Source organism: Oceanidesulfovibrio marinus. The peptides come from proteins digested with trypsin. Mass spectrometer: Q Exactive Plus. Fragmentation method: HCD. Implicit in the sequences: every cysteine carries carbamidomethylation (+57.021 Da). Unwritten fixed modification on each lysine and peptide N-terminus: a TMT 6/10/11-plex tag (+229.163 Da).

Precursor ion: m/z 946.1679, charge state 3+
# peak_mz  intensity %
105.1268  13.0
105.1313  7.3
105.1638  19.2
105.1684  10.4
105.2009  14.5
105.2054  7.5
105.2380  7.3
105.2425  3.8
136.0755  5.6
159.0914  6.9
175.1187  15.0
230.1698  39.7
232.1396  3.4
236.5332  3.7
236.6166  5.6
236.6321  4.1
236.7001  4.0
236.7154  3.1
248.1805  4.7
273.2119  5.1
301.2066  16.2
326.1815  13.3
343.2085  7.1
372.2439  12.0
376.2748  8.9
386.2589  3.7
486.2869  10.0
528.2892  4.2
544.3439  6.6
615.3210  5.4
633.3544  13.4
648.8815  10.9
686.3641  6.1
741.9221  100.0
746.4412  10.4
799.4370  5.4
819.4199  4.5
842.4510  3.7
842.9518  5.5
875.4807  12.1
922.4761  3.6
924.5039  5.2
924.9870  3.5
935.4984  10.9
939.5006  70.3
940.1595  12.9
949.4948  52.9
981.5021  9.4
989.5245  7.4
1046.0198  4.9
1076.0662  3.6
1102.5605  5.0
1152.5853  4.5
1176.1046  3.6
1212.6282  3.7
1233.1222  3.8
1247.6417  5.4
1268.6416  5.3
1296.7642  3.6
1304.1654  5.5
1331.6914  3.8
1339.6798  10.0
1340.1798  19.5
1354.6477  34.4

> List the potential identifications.
AANFIENYSDWKPGVASGGAPAR
Posterior probability: 99%

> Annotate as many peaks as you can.
175.1187 [y1], 343.2085 [y3], 528.2892 [y6], 615.3210 [y7], 686.3641 [y8], 842.4510 [y10], 939.5006 [y11], 1296.7642 [y12], 648.8815 [y12^2], 741.9221 [y13^2], 799.4370 [y14^2], 842.9518 [y15^2], 981.5021 [y17^2], 1046.0198 [y18^2], 1102.5605 [y19^2], 1176.1046 [y20^2], 1233.1222 [y21^2], 1268.6416 [y22^2], 301.2066 [b1], 372.2439 [b2], 486.2869 [b3], 633.3544 [b4], 746.4412 [b5], 875.4807 [b6], 989.5245 [b7], 1152.5853 [b8], 1354.6477 [b10], 949.4948 [b12^2], 1076.0662 [b15^2], 1247.6417 [b20^2], 1331.6914 [b22^2], 326.1815 [y3-17], 922.4761 [y11-17], 273.2119 [a1], 940.1595 [precursor-18^3], 544.3439 [internal WK], 136.0755 [Y immonium], 159.0914 [W immonium], 230.1698 [intact tag]

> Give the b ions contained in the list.
b1, b2, b3, b4, b5, b6, b7, b8, b10, b12, b15, b20 and b22.

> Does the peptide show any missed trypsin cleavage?
Missed sites: 0.

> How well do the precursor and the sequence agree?
The error is +3.8 ppm relative to the theoretical m/z of 946.1643.

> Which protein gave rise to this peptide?
Methionine synthase (E8L03_04845, A0ABX6NCH0), residues 549 to 571 (not unique: other genes encoding it, 1).